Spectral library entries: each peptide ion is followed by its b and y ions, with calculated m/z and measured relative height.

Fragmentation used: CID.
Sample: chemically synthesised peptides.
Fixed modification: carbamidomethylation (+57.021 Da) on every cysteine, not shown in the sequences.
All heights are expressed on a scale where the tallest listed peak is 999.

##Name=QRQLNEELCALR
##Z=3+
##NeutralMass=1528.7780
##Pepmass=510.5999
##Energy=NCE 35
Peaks
175.119 / 70 "y1+"
260.139 / 110 "y4++"
263.658 / 10 "b4++"
285.167 / 30 "b2+"
288.203 / 140 "y2+"
316.681 / 250 "y5++"
320.680 / 80 "b5++"
359.240 / 290 "y3+"
381.202 / 50 "y6++"
385.201 / 270 "b6++"
413.226 / 20 "b3+"
445.724 / 80 "y7++"
449.723 / 709 "b7++"
502.745 / 100 "y8++"
506.265 / 10 "b8++"
519.271 / 999 "y4+"
526.310 / 90 "b4+"
586.280 / 210 "b9++"
621.798 / 150 "b10++"
623.316 / 90 "y10++"
632.355 / 699 "y5+"
640.353 / 90 "b5+"
678.340 / 120 "b11++"
761.397 / 200 "y6+"
769.395 / 50 "b6+"
890.440 / 90 "y7+"
898.438 / 120 "b7+"
1004.483 / 10 "y8+"
1011.522 / 50 "b8+"

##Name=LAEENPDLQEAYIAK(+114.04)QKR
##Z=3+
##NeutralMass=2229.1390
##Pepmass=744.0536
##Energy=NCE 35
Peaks
314.171 / 20 "b3+"
372.727 / 10 "y5++"
443.214 / 30 "b4+"
546.320 / 20 "y8++"
557.257 / 60 "b5+"
610.841 / 20 "y9++"
674.870 / 50 "y10++"
731.412 / 50 "y11++"
788.926 / 30 "y12++"
837.452 / 999 "y13++"
894.474 / 400 "y14++"
958.995 / 280 "y15++"
1023.516 / 160 "y16++"
1059.035 / 60 "y17++"

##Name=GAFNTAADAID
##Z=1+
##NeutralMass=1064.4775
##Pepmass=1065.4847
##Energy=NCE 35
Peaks
491.225 / 20 "b5+"
562.262 / 20 "b6+"
575.267 / 20 "y6+"
633.299 / 20 "b7+"
676.315 / 20 "y7+"
748.326 / 90 "b8+"
790.358 / 30 "y8+"
819.363 / 350 "b9+"
932.447 / 999 "b10+"
937.426 / 40 "y9+"
1008.463 / 10 "y10+"

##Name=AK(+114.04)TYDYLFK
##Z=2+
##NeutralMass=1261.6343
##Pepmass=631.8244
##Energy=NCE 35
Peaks
289.650 / 20 "b4++"
294.181 / 80 "y2+"
314.182 / 230 "b2+"
407.265 / 40 "y3+"
415.230 / 110 "b3+"
475.237 / 10 "y7++"
485.237 / 30 "b7++"
558.772 / 20 "b8++"
570.329 / 220 "y4+"
578.293 / 30 "b4+"
596.306 / 200 "y8++"
685.356 / 90 "y5+"
693.320 / 100 "b5+"
848.419 / 280 "y6+"
856.384 / 50 "b6+"
949.467 / 999 "y7+"
969.468 / 120 "b7+"
1116.536 / 80 "b8+"

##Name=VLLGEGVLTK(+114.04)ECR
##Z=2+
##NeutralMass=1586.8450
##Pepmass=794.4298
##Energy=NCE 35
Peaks
326.244 / 30 "b3+"
335.150 / 140 "y2+"
383.265 / 30 "b4+"
460.735 / 10 "y6++"
464.192 / 220 "y3+"
510.269 / 20 "y7++"
512.308 / 60 "b5+"
538.779 / 40 "y8++"
569.329 / 90 "b6+"
603.301 / 40 "y9++"
631.812 / 410 "y10++"
668.398 / 260 "b7+"
688.354 / 949 "y11++"
706.330 / 430 "y4+"
707.374 / 80 "b12++"
744.896 / 140 "y12++"
781.482 / 180 "b8+"
807.378 / 749 "y5+"
882.529 / 50 "b9+"
920.462 / 999 "y6+"
1019.530 / 160 "y7+"
1076.552 / 599 "y8+"
1124.667 / 100 "b10+"
1205.594 / 110 "y9+"
1253.710 / 90 "b11+"
1262.616 / 240 "y10+"
1375.700 / 90 "y11+"
1413.741 / 60 "b12+"